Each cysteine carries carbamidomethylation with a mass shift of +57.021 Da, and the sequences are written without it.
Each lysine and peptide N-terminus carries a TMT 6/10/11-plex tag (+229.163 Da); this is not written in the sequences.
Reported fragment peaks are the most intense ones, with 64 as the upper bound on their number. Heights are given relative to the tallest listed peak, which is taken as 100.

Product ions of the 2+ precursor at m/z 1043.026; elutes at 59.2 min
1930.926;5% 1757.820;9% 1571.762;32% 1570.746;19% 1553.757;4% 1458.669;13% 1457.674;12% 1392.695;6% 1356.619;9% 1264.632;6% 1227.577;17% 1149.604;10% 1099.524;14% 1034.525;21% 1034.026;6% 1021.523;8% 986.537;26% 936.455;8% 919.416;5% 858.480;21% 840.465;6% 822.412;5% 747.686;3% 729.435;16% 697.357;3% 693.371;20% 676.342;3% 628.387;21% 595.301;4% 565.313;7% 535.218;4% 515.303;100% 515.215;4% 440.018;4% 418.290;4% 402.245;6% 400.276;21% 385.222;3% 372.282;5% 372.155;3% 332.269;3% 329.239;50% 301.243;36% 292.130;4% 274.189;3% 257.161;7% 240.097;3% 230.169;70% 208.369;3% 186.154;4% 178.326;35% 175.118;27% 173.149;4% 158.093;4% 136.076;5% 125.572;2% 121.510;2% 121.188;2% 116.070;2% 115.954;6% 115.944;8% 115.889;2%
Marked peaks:
175.118 y1 +R
274.189 y2 +V
402.245 y4 +GA
565.313 y5 +Y
693.371 y6 +Q
822.412 y7 +E
936.455 y8 +N
1099.524 y9 +Y
1227.577 y10 +Q
1356.619 y11 +E
1457.674 y12 +T
1570.746 y13 +L
329.239 b1 +V
400.276 b2 +A
515.303 b3 +D
628.387 b4 +L
729.435 b5 +T
858.480 b6 +E
986.537 b7 +Q
1149.604 b8 +Y
1392.695 b10 +NE
158.093 y1-NH3
257.161 y2-NH3
385.222 y4-NH3
676.342 y6-NH3
919.416 y8-NH3
840.465 b6-H2O
301.243 a1
372.282 a2
1034.026 prec-H2O(2+)
1034.525 prec-NH3(2+)
292.130 internal-QY
535.218 internal-EQYN
136.076 imm. Y
230.169 tag ion
1458.669 y12 iso1
1571.762 y13 iso1
Proposed peptides:
1) VADLTEQYNEQYGAVR (very strong, 99%)
Monoisotopic mass: 2084.0377 Da
Source protein: RNA-binding protein 4 (RBM4, Q9BWF3)
Measured neutral mass: 2084.037 Da
Order taken from the database: G13-A14

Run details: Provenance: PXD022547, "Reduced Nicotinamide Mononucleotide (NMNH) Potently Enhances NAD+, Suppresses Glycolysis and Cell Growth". The sample comes from Homo sapiens. Sample conditions: material: cultured cells. Proteins were proteolysed with trypsin. These are HCD spectra acquired on Orbitrap Fusion Lumos.